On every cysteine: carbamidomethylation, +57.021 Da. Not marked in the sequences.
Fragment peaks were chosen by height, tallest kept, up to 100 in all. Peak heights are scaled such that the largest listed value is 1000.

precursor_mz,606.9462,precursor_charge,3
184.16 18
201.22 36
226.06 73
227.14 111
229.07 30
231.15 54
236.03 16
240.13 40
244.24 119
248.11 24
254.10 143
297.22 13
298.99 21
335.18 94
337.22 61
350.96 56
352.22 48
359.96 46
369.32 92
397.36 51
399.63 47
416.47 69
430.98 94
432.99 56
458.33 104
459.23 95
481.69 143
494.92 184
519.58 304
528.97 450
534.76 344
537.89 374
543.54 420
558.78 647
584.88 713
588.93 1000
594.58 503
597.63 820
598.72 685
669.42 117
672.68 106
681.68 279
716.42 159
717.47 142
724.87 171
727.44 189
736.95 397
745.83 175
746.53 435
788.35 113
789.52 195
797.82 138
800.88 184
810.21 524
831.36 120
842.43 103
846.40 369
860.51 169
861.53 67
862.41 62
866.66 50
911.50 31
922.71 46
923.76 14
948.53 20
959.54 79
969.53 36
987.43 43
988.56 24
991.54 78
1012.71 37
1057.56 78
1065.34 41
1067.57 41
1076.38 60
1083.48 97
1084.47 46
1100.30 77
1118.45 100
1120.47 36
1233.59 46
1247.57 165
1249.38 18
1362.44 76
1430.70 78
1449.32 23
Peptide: GE(me)KEEEDKDDEEKPK 0.80; alternatively GEKE(me)EEDKDDEEKPK 0.10; alternatively none of these 0.10
Measured neutral mass: 1817.817 Da
Labelled peaks, taking the likeliest candidate:
244.24: y2
860.51: y7
430.98: y7 2+
494.92: y8 2+
681.68: y11 2+
745.83: y12 2+
810.21: y13 2+
201.22: b2
458.33: b4
716.42: b6
831.36: b7
416.47: b7 2+
959.54: b8
537.89: b9 2+
788.35: b13 2+
227.14: y2-NH3
727.44: y6-H2O
842.43: y7-H2O
543.54: y9-H2O 2+
672.68: y11-H2O 2+
800.88: y13-H2O 2+
1057.56: b9-NH3
528.97: b9-H2O 2+
1430.70: b12-NH3
861.53: y7 isotope

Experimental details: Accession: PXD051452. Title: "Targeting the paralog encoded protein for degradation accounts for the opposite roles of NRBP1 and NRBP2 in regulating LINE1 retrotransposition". This sample is of Homo sapiens origin. Experimental condition: strain: MCF-7; material: cells; extract: immunoprecipitate, in-gel trypsin digest. Digested with trypsin. MS2 resolution: low (0.5 m/z tolerance).